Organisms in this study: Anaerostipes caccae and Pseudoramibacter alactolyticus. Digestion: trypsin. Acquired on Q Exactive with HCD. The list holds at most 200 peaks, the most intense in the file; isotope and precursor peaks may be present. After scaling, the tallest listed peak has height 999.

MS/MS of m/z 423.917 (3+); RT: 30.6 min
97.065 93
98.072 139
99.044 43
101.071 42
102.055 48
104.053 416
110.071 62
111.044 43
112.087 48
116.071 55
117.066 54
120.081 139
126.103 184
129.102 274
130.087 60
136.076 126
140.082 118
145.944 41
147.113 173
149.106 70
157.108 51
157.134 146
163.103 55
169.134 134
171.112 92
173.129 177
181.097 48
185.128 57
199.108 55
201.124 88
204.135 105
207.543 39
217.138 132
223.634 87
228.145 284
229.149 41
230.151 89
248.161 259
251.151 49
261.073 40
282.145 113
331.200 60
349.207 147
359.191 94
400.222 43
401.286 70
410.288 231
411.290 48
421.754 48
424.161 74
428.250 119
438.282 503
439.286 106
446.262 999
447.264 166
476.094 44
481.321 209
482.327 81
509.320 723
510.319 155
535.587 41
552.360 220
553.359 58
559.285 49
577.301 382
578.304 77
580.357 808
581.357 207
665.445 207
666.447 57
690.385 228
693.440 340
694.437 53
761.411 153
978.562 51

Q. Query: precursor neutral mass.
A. 1268.729 Da, found by subtracting 1.00728 from the m/z and multiplying the difference by 3.

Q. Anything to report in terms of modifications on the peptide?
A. No, nothing to report.

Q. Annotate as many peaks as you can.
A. 104.053 [imm M]; 112.087 [imm R-17]; 116.071 [y2-17^2+]; 129.102 [y1-18]; 130.087 [y1-17]; 147.113 [y1]; 157.134 [int(LA-28)]; 163.103 [b3^2+]; 171.112 [int(PT-28)]; 181.097 [int(PT-18)]; 185.128 [int(LA)]; 199.108 [int(PT)]; 223.634 [y4^2+]; 228.145 [b2]; 229.149 [b2 isotope]; 230.151 [y2-18]; 248.161 [y2]; 331.200 [y3-18]; 349.207 [y3]; 410.288 [a4]; 411.290 [a4 isotope]; 428.250 [y4-18]; 438.282 [b4]; 439.286 [b4 isotope]; 446.262 [y4]; 447.264 [y4 isotope]; 481.321 [a5]; 482.327 [a5 isotope]; 509.320 [b5]; 510.319 [b5 isotope]; 552.360 [a6]; 553.359 [a6 isotope]; 577.301 [y5]; 578.304 [y5 isotope]; 580.357 [b6]; 581.357 [b6 isotope]; 665.445 [a7]; 666.447 [a7 isotope]; 690.385 [y6]; 693.440 [b7]; 694.437 [b7 isotope]

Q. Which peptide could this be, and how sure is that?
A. RAPLAALMPTTK
Confidence in the match: 99%

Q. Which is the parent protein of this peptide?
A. Phosphate acyltransferase (plsX, B0M9W7, Anaerostipes caccae), residues 127 to 138.

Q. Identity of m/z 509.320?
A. m/z 509.320 represents b5, namely the first 5 residues (RAPLA), charge 1+.

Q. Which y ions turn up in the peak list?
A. y1, y2, y3, y4, y5 and y6.